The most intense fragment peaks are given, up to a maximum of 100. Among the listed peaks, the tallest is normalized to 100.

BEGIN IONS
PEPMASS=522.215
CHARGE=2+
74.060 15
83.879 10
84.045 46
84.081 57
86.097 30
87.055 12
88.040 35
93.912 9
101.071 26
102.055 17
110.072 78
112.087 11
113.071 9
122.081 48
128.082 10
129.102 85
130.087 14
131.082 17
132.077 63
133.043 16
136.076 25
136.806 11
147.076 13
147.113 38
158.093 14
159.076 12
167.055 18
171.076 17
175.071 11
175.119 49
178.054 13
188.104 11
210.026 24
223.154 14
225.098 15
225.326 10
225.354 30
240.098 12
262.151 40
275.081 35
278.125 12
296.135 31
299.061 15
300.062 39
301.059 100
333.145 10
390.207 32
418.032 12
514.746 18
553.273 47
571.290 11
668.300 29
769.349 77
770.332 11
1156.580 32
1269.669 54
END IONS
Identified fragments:
175.119 y_1 +R
262.151 y_2 +S
390.207 y_3 +Q
553.273 y_4 +Y
668.300 y_5 +D
769.349 y_6 +T
275.081 b_2 +NC(cam)
158.093 y_1-17
87.055 a_1
74.060 imm(T)
84.045 imm(Q-17)
88.040 imm(D)
101.071 imm(Q)
112.087 imm(R-17)
133.043 imm(C(cam))
136.076 imm(Y)
Top hit: NC(cam)TDYQSR
Match probability: 99%
Modifications: carbamidomethylation on C2
Chemical formula: C40H62N14O17S
Monoisotopic mass: 1042.4138 Da
Matched intensity: 33%
Observed mass: 1042.415 Da

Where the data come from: The study covers Chlamydomonas reinhardtii and Saccharomyces cerevisiae. The study asks how the ER membrane protein Ema19 affects the fate of mitochondrial precursor proteins that fail to be imported in yeast. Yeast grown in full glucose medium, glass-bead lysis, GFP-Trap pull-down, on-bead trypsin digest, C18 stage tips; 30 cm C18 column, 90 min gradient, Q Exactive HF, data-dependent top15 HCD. Sample details: material: cell lysate; medium: full medium with 2% glucose; extract: GFP-Trap co-immunoprecipitation, on-bead tryptic digest. The proteins underwent trypsin digestion. Instrument | Q Exactive HF. Note that fragments of known charge are reported as if singly charged.